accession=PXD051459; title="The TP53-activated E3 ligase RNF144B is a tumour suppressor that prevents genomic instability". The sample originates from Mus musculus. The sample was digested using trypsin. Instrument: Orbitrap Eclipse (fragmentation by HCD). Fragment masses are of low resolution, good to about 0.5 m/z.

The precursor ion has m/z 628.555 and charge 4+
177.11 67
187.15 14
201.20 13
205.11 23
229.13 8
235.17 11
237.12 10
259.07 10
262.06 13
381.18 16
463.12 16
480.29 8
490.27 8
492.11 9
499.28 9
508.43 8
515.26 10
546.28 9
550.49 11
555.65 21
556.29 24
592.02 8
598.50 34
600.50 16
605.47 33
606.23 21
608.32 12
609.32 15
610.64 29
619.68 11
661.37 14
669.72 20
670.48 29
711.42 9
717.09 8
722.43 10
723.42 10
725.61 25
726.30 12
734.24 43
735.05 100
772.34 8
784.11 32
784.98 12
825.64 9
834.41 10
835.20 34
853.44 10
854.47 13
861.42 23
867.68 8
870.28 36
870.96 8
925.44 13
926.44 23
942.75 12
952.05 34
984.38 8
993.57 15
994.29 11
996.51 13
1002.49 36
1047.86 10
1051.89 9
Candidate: GFGFVTYATVEEVDAAMN(+0.98)ARPHK [0.90]
Molecular formula: C112H167N29O35S; Observed mass: 2510.191 Da; Residues whose order the peaks leave open: G1-F2, E12-D14, M17-N18, A19-R20, P21-K23
Annotation:
  381.18 y3
  608.32 y5
  854.47 y7
  925.44 y8
  996.51 y9
  670.48 y12++
  735.05 y13++
  784.11 y14++
  835.20 y15++
  870.28 y16++
  952.05 y17++
  1002.49 y18++
  1051.89 y19++
  205.11 b2
  262.06 b3
  508.43 b5
  609.32 b6
  772.34 b7
  187.15 b2-H2O
  926.44 b9-H2O
  177.11 a2
  480.29 a5
  490.27 b5-H2O or y13+++